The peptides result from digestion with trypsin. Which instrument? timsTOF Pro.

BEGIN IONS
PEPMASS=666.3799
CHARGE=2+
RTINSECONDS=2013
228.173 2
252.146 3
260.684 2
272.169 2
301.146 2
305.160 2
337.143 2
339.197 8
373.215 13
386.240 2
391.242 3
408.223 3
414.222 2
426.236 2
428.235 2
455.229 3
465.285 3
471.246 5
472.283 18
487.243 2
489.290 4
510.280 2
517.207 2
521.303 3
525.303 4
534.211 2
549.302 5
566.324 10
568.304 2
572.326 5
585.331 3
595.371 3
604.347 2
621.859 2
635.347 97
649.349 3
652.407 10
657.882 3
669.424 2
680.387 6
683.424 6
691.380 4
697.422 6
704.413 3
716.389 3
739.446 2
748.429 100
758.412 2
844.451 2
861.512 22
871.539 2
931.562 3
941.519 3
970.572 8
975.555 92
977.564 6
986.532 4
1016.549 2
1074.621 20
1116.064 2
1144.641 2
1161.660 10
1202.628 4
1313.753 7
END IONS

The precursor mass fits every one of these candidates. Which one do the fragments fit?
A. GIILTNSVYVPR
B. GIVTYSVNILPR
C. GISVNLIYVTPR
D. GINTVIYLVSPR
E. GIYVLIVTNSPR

Answer: C

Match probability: 99%
What each peak is: y2+ 272.169; internal-SVN 301.146; b4-H2O+ 339.197; y3+ 373.215; b5+ 471.246; y4+ 472.283; b6-H2O+ 566.324; y10-H2O++ 572.326; y5+ 635.347; a7+ 669.424; b7-NH3+ 680.387; b7+ 697.422; y6+ 748.429; y7+ 861.512; y8+ 975.555; y9+ 1074.621; y10+ 1161.660